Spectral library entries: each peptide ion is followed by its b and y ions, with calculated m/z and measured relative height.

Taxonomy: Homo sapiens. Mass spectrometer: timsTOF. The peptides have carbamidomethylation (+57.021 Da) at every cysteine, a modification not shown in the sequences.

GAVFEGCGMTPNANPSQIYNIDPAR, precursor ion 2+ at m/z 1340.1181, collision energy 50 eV
343.209: 83% y3
458.236: 61% y4
504.245: 76% b5
685.363: 34% y6
721.297: 55% b7
778.319: 44% b8
848.426: 62% y7
909.359: 57% b9
961.510: 51% y8
1010.407: 62% b10
1273.654: 35% y11
1292.540: 33% b13
1406.583: 24% b14
1458.734: 35% y13
1669.829: 100% y15

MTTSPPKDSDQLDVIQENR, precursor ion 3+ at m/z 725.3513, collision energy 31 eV
289.162: 100% y2
334.143: 34% b3
421.175: 58% b4
493.767: 79% y8++
546.263: 46% y4
594.764: 66% b11++
659.347: 34% y5
708.819: 55% b13++
758.353: 65% b14++
758.416: 53% y6
814.895: 45% b15++
873.442: 51% y7
920.955: 61% y16++
971.479: 50% y17++
986.527: 54% y8
1022.003: 76% y18++
1060.462: 61% b10
1114.585: 21% y9
1188.520: 21% b11

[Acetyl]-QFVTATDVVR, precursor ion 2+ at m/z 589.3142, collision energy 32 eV
274.187: 44% y2
318.145: 22% b2
373.256: 23% y3
417.213: 30% b3
488.283: 18% y4
589.298: 44% b5
589.330: 30% y5
660.367: 16% y6
690.346: 10% b6
761.415: 100% y7
860.484: 41% y8
1007.552: 14% y9

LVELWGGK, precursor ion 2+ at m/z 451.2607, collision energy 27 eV
213.160: 22% b2
261.156: 22% y3
342.202: 18% b3
447.235: 73% y4
560.319: 41% y5
689.362: 100% y6
788.430: 80% y7

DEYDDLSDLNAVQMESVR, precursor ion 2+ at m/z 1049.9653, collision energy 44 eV
245.077: 82% b2
361.219: 75% y3
490.262: 46% y4
523.167: 58% b4
621.302: 73% y5
638.194: 47% b5
749.361: 100% y6
751.278: 88% b6
838.310: 78% b7
848.429: 30% y7
919.467: 33% y8
953.337: 45% b8
1033.510: 62% y9
1066.421: 18% b9
1146.594: 66% y10
1180.464: 35% b10
1251.501: 29% b11
1261.620: 52% y11
1348.653: 52% y12
1350.570: 30% b12
1461.737: 41% y13
1478.628: 44% b13
1576.764: 19% y14

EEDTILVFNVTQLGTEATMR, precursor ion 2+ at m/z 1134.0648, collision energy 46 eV
306.159: 64% y2
407.207: 40% y3
478.244: 33% y4
701.335: 52% b6
708.334: 45% y6
765.356: 45% y7
800.404: 100% b7
878.440: 85% y8
1006.499: 44% y9
1061.515: 81% b9
1107.546: 33% y10
1160.583: 37% b10
1206.615: 40% y11
1566.794: 64% y14
1660.843: 59% b15

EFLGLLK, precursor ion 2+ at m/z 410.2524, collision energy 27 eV
260.197: 40% y2
373.281: 39% y3
430.302: 100% y4
543.386: 51% y5
690.455: 29% y6

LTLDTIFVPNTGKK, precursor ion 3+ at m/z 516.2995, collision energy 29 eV
215.139: 7% b2
322.690: 32% y6++
328.223: 4% b3
332.229: 11% y3
372.224: 8% y7++
433.277: 6% y4
443.250: 17% b4
445.758: 8% y8++
544.298: 14% b5
547.320: 14% y5
552.824: 12% y10++
610.338: 9% y11++
644.373: 100% y6
657.382: 13% b6
666.880: 9% y12++
700.893: 4% b13++
717.404: 6% y13++
743.441: 12% y7
804.450: 2% b7
890.509: 28% y8
903.519: 8% b8
1003.594: 5% y9
1104.641: 5% y10
1219.668: 6% y11